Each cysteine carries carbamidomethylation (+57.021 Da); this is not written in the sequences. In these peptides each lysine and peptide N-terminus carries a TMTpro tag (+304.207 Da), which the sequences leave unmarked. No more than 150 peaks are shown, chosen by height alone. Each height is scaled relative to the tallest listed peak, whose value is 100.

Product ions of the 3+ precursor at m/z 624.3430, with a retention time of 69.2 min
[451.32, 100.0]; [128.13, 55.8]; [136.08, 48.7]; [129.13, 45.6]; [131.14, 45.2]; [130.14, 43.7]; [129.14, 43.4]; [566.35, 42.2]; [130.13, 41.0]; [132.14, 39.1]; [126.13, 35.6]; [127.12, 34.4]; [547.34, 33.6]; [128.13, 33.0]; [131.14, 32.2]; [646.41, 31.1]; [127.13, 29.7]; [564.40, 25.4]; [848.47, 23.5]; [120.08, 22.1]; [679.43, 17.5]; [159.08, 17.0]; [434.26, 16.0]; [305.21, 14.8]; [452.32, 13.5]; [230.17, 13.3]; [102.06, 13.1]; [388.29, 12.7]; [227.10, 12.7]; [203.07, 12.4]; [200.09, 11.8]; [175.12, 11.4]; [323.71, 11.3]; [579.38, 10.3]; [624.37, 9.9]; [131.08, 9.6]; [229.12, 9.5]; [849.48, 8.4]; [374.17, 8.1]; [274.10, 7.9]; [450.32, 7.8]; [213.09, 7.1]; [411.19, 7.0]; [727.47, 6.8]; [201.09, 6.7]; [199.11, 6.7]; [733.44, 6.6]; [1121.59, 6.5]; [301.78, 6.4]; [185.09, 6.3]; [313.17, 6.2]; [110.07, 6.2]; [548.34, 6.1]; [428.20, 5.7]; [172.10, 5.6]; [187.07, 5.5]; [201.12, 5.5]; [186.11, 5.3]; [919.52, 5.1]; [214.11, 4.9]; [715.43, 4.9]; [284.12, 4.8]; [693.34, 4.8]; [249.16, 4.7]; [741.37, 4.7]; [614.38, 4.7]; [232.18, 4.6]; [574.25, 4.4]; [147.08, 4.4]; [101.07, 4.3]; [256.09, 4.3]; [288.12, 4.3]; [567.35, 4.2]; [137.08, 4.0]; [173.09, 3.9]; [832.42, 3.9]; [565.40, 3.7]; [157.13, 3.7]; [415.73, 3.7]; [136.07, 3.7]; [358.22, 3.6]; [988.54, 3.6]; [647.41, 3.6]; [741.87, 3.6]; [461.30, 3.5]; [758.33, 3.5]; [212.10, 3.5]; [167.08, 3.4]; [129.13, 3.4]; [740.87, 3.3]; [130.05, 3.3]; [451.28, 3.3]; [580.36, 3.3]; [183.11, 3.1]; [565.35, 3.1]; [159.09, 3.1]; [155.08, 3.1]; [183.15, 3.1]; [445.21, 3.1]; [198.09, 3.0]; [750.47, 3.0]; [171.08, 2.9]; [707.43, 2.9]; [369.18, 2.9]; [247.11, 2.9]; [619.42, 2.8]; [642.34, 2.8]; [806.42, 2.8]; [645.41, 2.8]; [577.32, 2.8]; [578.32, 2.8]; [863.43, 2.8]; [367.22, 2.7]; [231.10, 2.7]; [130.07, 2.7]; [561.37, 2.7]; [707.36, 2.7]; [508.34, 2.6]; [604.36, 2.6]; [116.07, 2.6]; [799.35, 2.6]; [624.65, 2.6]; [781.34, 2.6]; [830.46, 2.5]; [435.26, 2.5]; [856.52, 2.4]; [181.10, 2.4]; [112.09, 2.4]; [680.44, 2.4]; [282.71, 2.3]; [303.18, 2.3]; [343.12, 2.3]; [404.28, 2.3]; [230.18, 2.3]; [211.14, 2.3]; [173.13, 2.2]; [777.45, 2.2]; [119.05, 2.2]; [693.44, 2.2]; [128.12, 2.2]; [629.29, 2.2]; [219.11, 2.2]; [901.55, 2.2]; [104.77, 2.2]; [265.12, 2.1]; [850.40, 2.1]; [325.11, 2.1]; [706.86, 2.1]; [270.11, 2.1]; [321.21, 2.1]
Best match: ELVSN(deam)ASDALDK
Match probability: 0.99
Modifications: deamidation on N5
Elemental formula: C68[13C]14H137N15[15N]4O29
Monoisotopic mass: 1870.0181 Da
Precursor error: -5.8 ppm
Matched intensity: 59%
Bond coverage: 9 of 11
Stretches of unproven order: A6-D8
Explained peaks: 102.06 -> imm E; 126.13 -> tag reporter; 127.12 -> tag reporter; 127.13 -> tag reporter; 128.12 -> tag reporter; 128.13 -> tag reporter; 128.13 -> tag reporter; 129.13 -> tag reporter; 129.13 -> tag reporter; 129.14 -> tag reporter; 130.13 -> tag reporter; 130.14 -> tag reporter; 131.14 -> tag reporter; 131.14 -> tag reporter; 132.14 -> tag reporter; 256.09 -> internal-SN(deam)A-18; 274.10 -> internal-SN(deam)A; 305.21 -> intact tag; 367.22 -> y_4-17(2+); 434.26 -> b_1; 435.26 -> b_1 M+1; 451.32 -> y_1; 452.32 -> y_1 M+1; 547.34 -> b_2; 548.34 -> b_2 M+1; 566.35 -> y_2; 567.35 -> y_2 M+1; 646.41 -> b_3; 647.41 -> b_3 M+1; 679.43 -> y_3; 715.43 -> b_4-18; 733.44 -> b_4; 750.47 -> y_4; 830.46 -> b_5-18; 848.47 -> b_5; 849.48 -> b_5 M+1

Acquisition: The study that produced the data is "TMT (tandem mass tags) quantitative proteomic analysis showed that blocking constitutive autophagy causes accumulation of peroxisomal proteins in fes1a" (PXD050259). This one is from Arabidopsis thaliana. The proteins were cleaved with trypsin. Acquired on Q Exactive HF with HCD.